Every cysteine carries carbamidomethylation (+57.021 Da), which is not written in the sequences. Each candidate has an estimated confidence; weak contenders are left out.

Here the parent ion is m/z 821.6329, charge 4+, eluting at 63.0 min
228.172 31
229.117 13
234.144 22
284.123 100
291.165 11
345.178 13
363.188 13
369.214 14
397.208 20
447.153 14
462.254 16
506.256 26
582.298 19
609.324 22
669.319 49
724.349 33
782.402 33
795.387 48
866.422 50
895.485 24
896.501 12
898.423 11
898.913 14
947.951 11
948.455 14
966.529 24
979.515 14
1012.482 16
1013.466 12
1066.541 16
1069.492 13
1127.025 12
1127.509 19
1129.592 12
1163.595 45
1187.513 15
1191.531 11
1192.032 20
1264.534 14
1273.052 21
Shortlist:
1. SPHW(ox)GSTYSVSVVETDYDQYALLYSQGSK (unlikely, 25%)
2. SP(ox)HWGSTYSVSVVETDYDQYALLYSQGSK (unlikely, 10%)
The fragments leave the site open.
Measured neutral mass: 3282.502 Da
Assigned peaks for the first candidate: 234.144 = y2 | 291.165 = y3 | 506.256 = y5 | 669.319 = y6 | 782.402 = y7 | 895.485 = y8 | 966.529 = y9 | 1129.592 = y10 | 1187.513 = b11-H2O

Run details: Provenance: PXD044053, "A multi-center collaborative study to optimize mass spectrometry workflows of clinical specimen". Sample source (organism): Homo sapiens. Protein digestion was performed with trypsin. Acquired with HCD fragmentation.